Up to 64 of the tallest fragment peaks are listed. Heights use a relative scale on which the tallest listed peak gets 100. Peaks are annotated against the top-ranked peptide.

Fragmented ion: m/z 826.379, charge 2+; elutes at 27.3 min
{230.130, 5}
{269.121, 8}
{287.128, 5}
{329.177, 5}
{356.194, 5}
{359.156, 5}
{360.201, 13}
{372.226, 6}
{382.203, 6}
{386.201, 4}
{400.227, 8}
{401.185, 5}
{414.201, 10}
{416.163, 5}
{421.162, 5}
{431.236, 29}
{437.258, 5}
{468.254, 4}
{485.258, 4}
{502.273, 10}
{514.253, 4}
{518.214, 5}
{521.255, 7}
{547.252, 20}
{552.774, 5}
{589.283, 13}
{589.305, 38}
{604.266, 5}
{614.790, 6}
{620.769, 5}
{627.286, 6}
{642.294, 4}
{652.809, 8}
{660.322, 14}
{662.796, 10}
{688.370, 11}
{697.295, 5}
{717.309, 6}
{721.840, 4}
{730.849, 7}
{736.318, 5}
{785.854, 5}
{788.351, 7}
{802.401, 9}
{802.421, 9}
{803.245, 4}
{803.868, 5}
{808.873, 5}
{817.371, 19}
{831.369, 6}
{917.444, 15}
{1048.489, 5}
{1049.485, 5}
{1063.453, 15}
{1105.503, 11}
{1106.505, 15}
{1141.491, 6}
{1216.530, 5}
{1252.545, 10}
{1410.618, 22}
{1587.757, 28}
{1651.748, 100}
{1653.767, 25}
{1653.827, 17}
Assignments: 1651.748 = precursor, 589.305 = y7, 431.236 = y5, 1410.618 = y15, 547.252 = b6, 817.371 = precursor-18^2, 1063.453 = b11, 917.444 = y10, 360.201 = y4, 1105.503 = y12, 688.370 = y8, 502.273 = y6, 1252.545 = y13, 414.201 = y5-17, 802.421 = y9, 717.309 = b8-18, 382.203 = b5-18, 329.177 = b4, 1049.485 = y11 isotope, 1048.489 = y11, 604.266 = b7, 697.295 = y15-17^2
Proposed sequence: GALSAM[Oxidation]GMDNVSAAGAGR
P(correct): 0.99
Alternatives: none
Modifications: oxidation on M6
Molecular formula: C64H110N22O25S2
Cleavages seen: 12 of 17
Organism: Caulobacter vibrioides
Measured neutral mass: 1650.743 Da
Order taken from the database: G1-L3, G15-R18

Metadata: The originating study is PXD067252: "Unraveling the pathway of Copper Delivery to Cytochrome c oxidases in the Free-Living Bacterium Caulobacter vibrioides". Sample species: Caulobacter vibrioides NA1000. The sample: strain: NA1000; material: whole cells. Proteolysis: trypsin. The mass spectrometer was timsTOF Pro.